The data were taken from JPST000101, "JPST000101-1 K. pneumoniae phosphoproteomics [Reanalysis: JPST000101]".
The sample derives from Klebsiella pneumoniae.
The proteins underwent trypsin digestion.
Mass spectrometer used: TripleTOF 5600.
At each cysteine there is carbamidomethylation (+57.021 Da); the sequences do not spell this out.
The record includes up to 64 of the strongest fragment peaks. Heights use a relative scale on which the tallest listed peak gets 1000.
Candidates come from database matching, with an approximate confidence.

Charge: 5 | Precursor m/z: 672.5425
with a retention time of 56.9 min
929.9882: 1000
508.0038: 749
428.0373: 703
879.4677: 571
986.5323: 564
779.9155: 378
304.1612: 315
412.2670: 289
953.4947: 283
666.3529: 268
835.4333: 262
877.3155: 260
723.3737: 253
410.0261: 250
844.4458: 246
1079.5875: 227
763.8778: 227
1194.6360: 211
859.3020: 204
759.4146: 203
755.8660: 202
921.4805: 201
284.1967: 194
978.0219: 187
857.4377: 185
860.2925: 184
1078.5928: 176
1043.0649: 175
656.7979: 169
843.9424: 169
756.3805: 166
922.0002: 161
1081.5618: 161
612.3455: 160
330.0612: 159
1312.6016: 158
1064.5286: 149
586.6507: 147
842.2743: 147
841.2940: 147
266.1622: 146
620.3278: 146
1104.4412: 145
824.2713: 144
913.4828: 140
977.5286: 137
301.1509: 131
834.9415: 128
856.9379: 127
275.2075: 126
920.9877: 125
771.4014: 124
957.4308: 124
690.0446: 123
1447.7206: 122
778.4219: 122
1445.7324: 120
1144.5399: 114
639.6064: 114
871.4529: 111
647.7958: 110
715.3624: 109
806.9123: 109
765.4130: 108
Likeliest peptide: GENDSGSTEVQVALLTAQINHLQGHFAEHKK
Confidence: secure, 99%
Mass error: +1.8 ppm
Share of listed intensity explained: 59%
Taxon: Klebsiella pneumoniae
Order not shown by the fragments: G1-E9, V10-Q11, G24-H25, A27-E28
Peak identities: {"y2": 275.2075, "y3": 412.2670, "y5": 612.3455, "y6": 759.4146, "y8": 953.4947, "y9": 1081.5618, "y10": 1194.6360, "y11++": 666.3529, "y12": 1445.7324, "y12++": 723.3737, "y13++": 779.9155, "y14++": 843.9424, "y15++": 879.4677, "y15+++": 586.6507, "y16++": 929.9882, "y16+++": 620.3278, "y17++": 986.5323, "y18++": 1043.0649, "y19++": 1078.5928, "b9": 877.3155, "b11": 1104.4412, "y9-NH3": 1064.5286, "y13-NH3++": 771.4014, "y14-H2O++": 834.9415, "y14-NH3++": 835.4333, "y16-H2O++": 920.9877, "y16-NH3++": 921.4805, "y17-H2O++": 977.5286, "y17-NH3++": 978.0219, "b9-H2O": 859.3020, "b9-NH3": 860.2925, "internal HK": 266.1622, "internal VAL": 284.1967, "internal TAQ": 301.1509, "y14++ isotope": 844.4458}